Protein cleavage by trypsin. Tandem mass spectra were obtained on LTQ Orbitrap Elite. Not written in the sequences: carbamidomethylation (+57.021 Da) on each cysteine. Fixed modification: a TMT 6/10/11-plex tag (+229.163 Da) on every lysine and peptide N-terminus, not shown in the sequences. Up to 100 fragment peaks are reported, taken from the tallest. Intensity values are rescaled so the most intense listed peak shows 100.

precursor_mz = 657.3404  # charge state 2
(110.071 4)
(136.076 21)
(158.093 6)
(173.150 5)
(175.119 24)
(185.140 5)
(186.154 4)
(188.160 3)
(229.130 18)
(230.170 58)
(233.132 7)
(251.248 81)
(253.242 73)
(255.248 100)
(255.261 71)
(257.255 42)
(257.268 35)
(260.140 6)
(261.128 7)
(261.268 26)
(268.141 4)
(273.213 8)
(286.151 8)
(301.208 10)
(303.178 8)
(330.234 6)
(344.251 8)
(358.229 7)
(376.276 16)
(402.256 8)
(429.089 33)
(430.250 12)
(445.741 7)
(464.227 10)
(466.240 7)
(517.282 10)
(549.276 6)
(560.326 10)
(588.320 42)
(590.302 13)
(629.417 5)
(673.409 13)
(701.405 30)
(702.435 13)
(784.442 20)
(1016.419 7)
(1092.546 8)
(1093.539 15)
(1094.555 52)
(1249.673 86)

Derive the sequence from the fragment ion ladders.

Precursor neutral mass is 1312.666 Da (m/z 657.3404, charge state 2+).

Starting from water plus a proton (19.018), the y series reads from the C-terminus:
y1 175.119: +156.101 = R
y2 303.178: +128.059 = Q
y3 466.240: +163.062 = Y
Spacing between the final y ion and MH+: 847.43 = a stretch of undetermined residues

b ladder as read from the N-terminus, with a proton (1.007) as the base:
b1 301.208: +300.201 = A with the terminal +229.16
b2 430.250: +129.042 = E
b3 517.282: +87.032 = S
b4 588.320: +71.038 = A
b5 701.405: +113.085 = L/I

b 701.405 plus y 466.240 differs from the neutral mass plus two protons by 147.04 = M(+15.99)

The matching peptide is AESALM[+15.9949]YQR; 1312.665 Da is its calculated mass. Telling L from I takes more than these masses.

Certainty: almost certain, 99%
Fragment annotation: Y immonium (136.076) | y1-NH3 (158.093) | y1 (175.119) | intact tag (230.170) | a1 (273.213) | y2-NH3 (286.151) | b1 (301.208) | y2 (303.178) | a2 (402.256) | b2 (430.250) | y3 (466.240) | b3 (517.282) | y4-CH4SO (549.276) | a4 (560.326) | b4 (588.320) | a5 (673.409) | b5 (701.405) | b6-CH4SO (784.442)